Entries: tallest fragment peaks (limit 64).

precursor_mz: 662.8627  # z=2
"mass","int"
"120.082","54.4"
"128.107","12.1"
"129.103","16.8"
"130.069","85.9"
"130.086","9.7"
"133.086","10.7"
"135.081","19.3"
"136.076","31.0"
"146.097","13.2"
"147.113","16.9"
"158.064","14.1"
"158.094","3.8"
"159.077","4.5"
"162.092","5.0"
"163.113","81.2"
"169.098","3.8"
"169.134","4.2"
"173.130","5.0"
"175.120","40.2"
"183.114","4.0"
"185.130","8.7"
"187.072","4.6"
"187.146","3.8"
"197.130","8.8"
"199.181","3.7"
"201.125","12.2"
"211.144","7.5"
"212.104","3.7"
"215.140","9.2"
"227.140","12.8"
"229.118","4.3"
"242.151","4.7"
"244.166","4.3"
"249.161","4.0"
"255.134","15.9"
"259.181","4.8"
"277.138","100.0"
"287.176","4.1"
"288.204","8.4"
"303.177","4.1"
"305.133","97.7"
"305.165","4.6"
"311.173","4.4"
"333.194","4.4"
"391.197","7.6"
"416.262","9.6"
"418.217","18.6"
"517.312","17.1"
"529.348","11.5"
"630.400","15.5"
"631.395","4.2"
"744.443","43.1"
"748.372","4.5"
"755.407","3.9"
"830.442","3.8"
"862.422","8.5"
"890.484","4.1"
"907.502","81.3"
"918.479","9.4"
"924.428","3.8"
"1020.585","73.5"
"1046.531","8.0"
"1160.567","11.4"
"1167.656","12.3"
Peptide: (+26.02)-MFLYNLTLQR (good, 85%)
Error: +7.5 ppm
Backbone bonds with an ion: 9 of 9
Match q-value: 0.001
Species: Homo sapiens
Observed mass: 1323.711 Da
Order not shown by the fragments: none
Matched peaks:
immonium F: 120.082
a1: 130.069
immonium Y: 136.076
b1: 158.064
y1-NH3: 158.094
y1: 175.120
LT-CO internal: 187.146
LT-H2O internal: 197.130
LT internal: 215.140
LQ internal: 242.151
a2: 277.138
y2: 303.177
b2: 305.133
LYN internal: 391.197
y3: 416.262
b3: 418.217
y4: 517.312
y5: 630.400
y6: 744.443
y7-NH3: 890.484
y7: 907.502
y8: 1020.585
y9: 1167.656

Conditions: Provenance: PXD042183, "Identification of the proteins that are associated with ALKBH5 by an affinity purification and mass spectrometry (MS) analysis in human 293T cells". The biological material was derived from Homo sapiens. The sample: strain: HEK293T; material: nuclear extract; genotype: overexpression of HA-tagged ALKBH5; treatment: anti-HA affinity purification (bait HA-ALKBH5); medium: DMEM with 10% fetal bovine serum; extract: anti-HA immunoprecipitate, in-gel. Digestion enzyme: trypsin. Setup: Q Exactive, HCD.